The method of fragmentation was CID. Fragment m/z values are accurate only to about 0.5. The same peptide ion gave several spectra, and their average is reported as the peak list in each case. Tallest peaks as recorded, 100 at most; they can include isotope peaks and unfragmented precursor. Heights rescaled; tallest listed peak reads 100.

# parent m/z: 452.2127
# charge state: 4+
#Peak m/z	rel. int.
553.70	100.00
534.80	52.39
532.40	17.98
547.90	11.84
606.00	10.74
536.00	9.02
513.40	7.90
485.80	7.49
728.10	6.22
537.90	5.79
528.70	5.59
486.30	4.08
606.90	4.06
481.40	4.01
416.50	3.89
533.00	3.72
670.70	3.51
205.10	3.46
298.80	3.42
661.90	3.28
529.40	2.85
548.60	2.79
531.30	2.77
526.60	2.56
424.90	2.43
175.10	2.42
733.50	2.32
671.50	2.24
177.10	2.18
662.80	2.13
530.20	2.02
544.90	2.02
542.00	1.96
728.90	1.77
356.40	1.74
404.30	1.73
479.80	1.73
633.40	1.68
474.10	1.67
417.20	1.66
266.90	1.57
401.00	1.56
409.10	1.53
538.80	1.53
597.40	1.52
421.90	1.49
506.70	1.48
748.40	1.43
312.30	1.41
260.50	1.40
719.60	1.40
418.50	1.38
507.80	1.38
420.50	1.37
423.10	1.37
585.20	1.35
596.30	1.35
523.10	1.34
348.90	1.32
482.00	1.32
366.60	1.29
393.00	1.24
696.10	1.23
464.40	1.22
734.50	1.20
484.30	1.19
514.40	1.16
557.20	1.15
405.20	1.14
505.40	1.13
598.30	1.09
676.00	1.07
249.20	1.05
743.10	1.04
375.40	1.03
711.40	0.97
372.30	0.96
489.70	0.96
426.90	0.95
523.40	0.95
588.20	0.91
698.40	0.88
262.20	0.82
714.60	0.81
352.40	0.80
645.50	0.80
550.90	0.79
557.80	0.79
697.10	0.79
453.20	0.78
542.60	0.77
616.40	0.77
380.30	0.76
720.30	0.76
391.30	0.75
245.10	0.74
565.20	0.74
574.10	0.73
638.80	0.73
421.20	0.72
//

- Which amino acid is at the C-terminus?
  Arginine (R)

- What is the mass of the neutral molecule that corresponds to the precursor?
  1804.822 Da, where the mass equals 4 times (m/z − 1.00728).

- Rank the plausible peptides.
  FGFNEHLLHDM[Oxidation]HHR (prob. 0.99)

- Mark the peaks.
  175.10	y1
177.10	a2
205.10	b2
481.40	y7^2
534.80	y12^3
537.90	y8^2
553.70	y13^3
606.00	b10^2
728.10	y11^2

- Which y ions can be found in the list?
  y1, y7, y8, y11, y12 and y13.

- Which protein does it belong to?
  Starvation-sensing protein RspA (rspA, P38104), residues 203 to 216.

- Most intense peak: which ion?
  That's y13^3 at m/z 553.70, in other words the last 13 residues (GFNEHLLHDMHHR), charge 3+.

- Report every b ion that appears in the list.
  b2 and b10.